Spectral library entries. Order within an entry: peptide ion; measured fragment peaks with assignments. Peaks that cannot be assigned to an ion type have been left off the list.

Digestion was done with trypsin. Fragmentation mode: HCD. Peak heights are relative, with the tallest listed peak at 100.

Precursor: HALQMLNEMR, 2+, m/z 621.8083
mz:86.097 h:69 label:imm(L/I)
mz:87.056 h:11 label:imm(N)
mz:101.072 h:13 label:imm(Q)
mz:102.055 h:9 label:imm(E)
mz:104.053 h:7 label:imm(M)
mz:110.072 h:100 label:imm(H)
mz:158.093 h:4 label:y1-NH3
mz:175.119 h:20 label:y1
mz:181.109 h:30 label:a2
mz:209.104 h:50 label:b2
mz:228.134 h:7 label:int LN
mz:242.151 h:4 label:int LQ
mz:244.094 h:5 label:int NE
mz:304.179 h:18 label:b3-H2O
mz:306.160 h:10 label:y2
mz:357.179 h:4 label:int LNE
mz:509.251 h:5 label:y8-NH3^2
mz:662.333 h:4 label:y5
mz:793.371 h:8 label:y6
mz:921.429 h:14 label:y7
mz:1034.514 h:30 label:y8
mz:1105.548 h:20 label:y9
Conf.: high

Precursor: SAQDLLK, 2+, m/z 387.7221
mz:60.045 h:19 label:a1
mz:84.045 h:7 label:imm(Q-NH3)
mz:84.081 h:9 label:imm(K-NH3)
mz:86.097 h:100 label:imm(L/I)
mz:88.040 h:6 label:imm(D)
mz:101.072 h:7 label:imm(Q)
mz:129.102 h:14 label:y1-H2O
mz:130.086 h:10 label:y1-NH3
mz:131.082 h:47 label:a2
mz:141.066 h:9 label:b2-H2O
mz:147.113 h:22 label:y1
mz:159.077 h:37 label:b2
mz:260.197 h:6 label:y2
mz:357.176 h:6 label:int QDL
mz:373.280 h:4 label:y3
mz:488.309 h:5 label:y4
mz:599.342 h:5 label:y5-NH3
mz:616.367 h:9 label:y5
mz:687.403 h:3 label:y6
Conf.: high

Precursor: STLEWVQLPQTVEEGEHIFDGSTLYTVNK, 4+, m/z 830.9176
mz:228.135 h:65 label:int VQ
mz:243.135 h:43 label:int LE
mz:261.157 h:91 label:y2
mz:284.161 h:85 label:b3-H2O
mz:309.156 h:41 label:int PQT-H2O
mz:327.167 h:41 label:int PQT
mz:360.225 h:35 label:y3
mz:414.213 h:55 label:int WVQ
mz:429.214 h:34 label:int LEW
mz:431.213 h:58 label:b4
mz:461.273 h:87 label:y4
mz:599.286 h:35 label:b5-H2O
mz:617.296 h:81 label:b5
mz:624.335 h:84 label:y5
mz:698.352 h:34 label:b6-H2O
mz:716.363 h:62 label:b6
mz:788.719 h:38 label:y21^3
mz:789.053 h:91 label:y21^3 iso1
mz:840.908 h:33 label:y15^2
mz:844.411 h:49 label:b7
mz:905.428 h:32 label:y16^2
mz:957.516 h:60 label:b8
mz:969.961 h:41 label:y17^2
mz:982.523 h:54 label:y9
mz:1019.495 h:45 label:y18^2
mz:1061.010 h:29 label:y19-H2O^2
mz:1061.491 h:39 label:y19-NH3^2
mz:1070.013 h:61 label:y19^2
mz:1078.534 h:35 label:y28^3
mz:1097.537 h:38 label:y10
mz:1173.563 h:46 label:y21-H2O^2
mz:1182.577 h:100 label:y21^2
mz:1244.617 h:91 label:y11
Conf.: high

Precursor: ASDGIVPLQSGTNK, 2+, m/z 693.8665
mz:101.071 h:3 label:imm(Q)
mz:129.103 h:4 label:y1-H2O
mz:131.082 h:6 label:a2
mz:141.066 h:4 label:b2-H2O
mz:143.118 h:7 label:int GI-CO
mz:159.077 h:10 label:b2
mz:171.113 h:6 label:int GI
mz:173.056 h:2 label:int DG
mz:183.149 h:3 label:int PL-CO
mz:211.144 h:4 label:int PL
mz:242.150 h:2 label:int LQ
mz:256.093 h:6 label:b3-H2O
mz:260.088 h:11 label:int SDG
mz:261.156 h:4 label:y2
mz:270.181 h:4 label:int GIV
mz:274.102 h:5 label:b3
mz:286.139 h:14 label:int DGI
mz:313.116 h:5 label:b4-H2O
mz:331.125 h:30 label:b4
mz:339.203 h:9 label:int PLQ
mz:345.178 h:7 label:y3-NH3
mz:373.172 h:8 label:int SDGI
mz:416.214 h:32 label:a5
mz:419.225 h:6 label:y4
mz:422.730 h:6 label:y8^2
mz:426.193 h:10 label:b5-H2O
mz:444.208 h:16 label:b5
mz:488.244 h:3 label:y5-H2O
mz:506.258 h:18 label:y5
mz:525.261 h:3 label:b6-H2O
mz:616.302 h:3 label:y6-H2O
mz:617.289 h:5 label:y6-NH3
mz:634.319 h:7 label:y6
mz:747.398 h:5 label:y7
mz:826.441 h:8 label:y8-H2O
mz:827.433 h:8 label:y8-NH3
mz:844.452 h:100 label:y8
mz:925.515 h:2 label:y9-H2O
mz:926.501 h:3 label:y9-NH3
mz:943.520 h:38 label:y9
mz:1056.595 h:2 label:y10
mz:1113.619 h:3 label:y11
Conf.: high